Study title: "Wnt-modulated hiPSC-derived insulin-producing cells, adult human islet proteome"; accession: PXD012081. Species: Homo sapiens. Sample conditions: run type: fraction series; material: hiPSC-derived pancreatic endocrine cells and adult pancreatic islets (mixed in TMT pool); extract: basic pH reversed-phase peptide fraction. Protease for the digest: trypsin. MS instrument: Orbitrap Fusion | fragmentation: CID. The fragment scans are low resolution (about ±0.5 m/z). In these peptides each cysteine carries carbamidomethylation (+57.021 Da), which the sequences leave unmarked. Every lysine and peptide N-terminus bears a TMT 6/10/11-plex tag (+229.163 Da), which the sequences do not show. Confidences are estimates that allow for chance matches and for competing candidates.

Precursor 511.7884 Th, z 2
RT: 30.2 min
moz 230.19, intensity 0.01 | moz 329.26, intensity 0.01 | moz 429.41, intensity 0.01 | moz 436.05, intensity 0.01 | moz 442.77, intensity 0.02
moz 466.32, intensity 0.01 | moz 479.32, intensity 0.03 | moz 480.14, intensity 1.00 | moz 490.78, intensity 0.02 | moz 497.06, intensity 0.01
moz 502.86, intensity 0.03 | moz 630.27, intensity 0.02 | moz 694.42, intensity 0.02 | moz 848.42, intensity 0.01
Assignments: precursor-H2O++ at 502.86
Interpretation: VLGMM(+15.99)AR
Estimated probability: 80%
Runners-up: VLGM(+15.99)MAR (confidence 10%)
Protein match: CCR4-NOT transcription complex subunit 1 (CNOT1, A5YKK6); Measured neutral mass: 1021.562 Da